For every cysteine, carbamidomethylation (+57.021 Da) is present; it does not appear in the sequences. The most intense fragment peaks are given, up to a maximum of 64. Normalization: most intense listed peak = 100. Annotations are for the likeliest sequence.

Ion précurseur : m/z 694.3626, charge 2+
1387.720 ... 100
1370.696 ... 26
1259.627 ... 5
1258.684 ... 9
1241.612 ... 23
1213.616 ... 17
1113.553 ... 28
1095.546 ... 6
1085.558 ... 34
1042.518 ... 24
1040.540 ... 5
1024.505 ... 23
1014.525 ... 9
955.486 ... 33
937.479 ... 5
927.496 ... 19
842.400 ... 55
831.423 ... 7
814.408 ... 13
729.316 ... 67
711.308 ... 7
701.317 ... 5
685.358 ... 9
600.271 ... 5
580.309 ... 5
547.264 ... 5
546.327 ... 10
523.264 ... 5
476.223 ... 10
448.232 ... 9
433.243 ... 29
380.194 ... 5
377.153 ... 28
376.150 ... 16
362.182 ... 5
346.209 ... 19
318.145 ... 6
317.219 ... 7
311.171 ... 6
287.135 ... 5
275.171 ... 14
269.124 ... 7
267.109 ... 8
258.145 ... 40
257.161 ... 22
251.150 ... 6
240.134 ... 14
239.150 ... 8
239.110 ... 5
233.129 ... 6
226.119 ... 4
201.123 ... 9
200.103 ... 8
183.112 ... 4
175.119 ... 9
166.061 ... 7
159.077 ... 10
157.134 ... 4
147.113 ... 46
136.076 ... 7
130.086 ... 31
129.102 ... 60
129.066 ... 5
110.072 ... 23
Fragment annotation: 1387.720 -> parent, 729.316 -> b6, 129.102 -> y1-H2O, 842.400 -> b7, 147.113 -> y1, 258.145 -> y2-NH3, 1085.558 -> a10, 955.486 -> b8, 130.086 -> y1-NH3, 433.243 -> y4, 1113.553 -> b10, 1042.518 -> b9, 1024.505 -> b9-H2O, 1241.612 -> b11, 257.161 -> y2-H2O, 346.209 -> y3, 1213.616 -> a11, 275.171 -> y2, 814.408 -> a7, 546.327 -> y5, 159.077 -> internal SA, 201.123 -> internal LS, 685.358 -> parent-H2O^2, 1014.525 -> a9, 1258.684 -> y11, 200.103 -> internal AQ, 269.124 -> b2-NH3, 711.308 -> b6-H2O, 1095.546 -> b10-H2O, 600.271 -> b5, 701.317 -> a6, 287.135 -> internal SAQ, 937.479 -> b8-H2O, 183.112 -> internal LS-H2O
Likeliest peptide: EREANEILSAQK - 0.99
Theoretical neutral mass: 1386.7103 Da
Error: +0.2 ppm
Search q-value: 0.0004

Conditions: Species listed for the study: Spodoptera frugiperda and Trichoplusia ni. Recorded for this sample: strain: Sf21; material: cells; extract: tryptic peptides, high pH reversed-phase prefractionated; method: MaxQuant Andromeda peak list, HCD FTMS. The protease here was trypsin. The software merged each recognised isotope cluster into one peak at charge 1.